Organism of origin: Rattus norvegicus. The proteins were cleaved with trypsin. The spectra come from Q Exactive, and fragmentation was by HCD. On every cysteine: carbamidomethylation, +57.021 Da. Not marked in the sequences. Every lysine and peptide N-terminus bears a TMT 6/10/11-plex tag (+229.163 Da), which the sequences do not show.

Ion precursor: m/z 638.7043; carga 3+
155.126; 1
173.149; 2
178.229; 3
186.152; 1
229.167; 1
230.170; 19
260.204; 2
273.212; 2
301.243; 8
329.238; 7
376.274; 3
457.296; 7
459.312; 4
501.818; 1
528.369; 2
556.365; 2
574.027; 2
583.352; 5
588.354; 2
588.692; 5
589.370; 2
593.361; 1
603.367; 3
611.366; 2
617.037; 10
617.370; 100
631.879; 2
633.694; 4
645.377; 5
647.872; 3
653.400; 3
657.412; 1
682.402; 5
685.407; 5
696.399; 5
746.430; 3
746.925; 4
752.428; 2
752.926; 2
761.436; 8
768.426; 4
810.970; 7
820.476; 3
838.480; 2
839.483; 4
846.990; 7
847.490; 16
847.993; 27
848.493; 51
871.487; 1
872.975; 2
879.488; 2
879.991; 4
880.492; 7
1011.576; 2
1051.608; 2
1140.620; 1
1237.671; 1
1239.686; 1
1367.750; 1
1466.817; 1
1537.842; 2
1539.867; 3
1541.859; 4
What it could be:
1. VQVEYKGEM[Oxidation]K (90%)
Modifications: oxidation on M9; Formula: C77[13C]12H147N16[15N]3O24S; Theoretical neutral mass: 1913.0901 Da; Explained intensity: 43%; Bonds covered: 8 of 9; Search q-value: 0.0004; Neutral mass: 1913.091 Da
Ion assignments:
| m/z | ion |
|---|---|
| 617.370 | p-CH4SO^3 |
| 230.170 | cleaved tag |
| 301.243 | a1 |
| 329.238 | b1 |
| 457.296 | b2 |
| 645.377 | y4-CH4SO |
| 685.407 | b4 |
| 696.399 | b8^2 |
| 459.312 | y2-CH4SO |
| 603.367 | b6^2 |
| 376.274 | y1 |
| 556.365 | b3 |
| 528.369 | a3 |
| 588.354 | y3-CH4SO |
| 631.879 | b7^2 |
| 657.412 | a4 |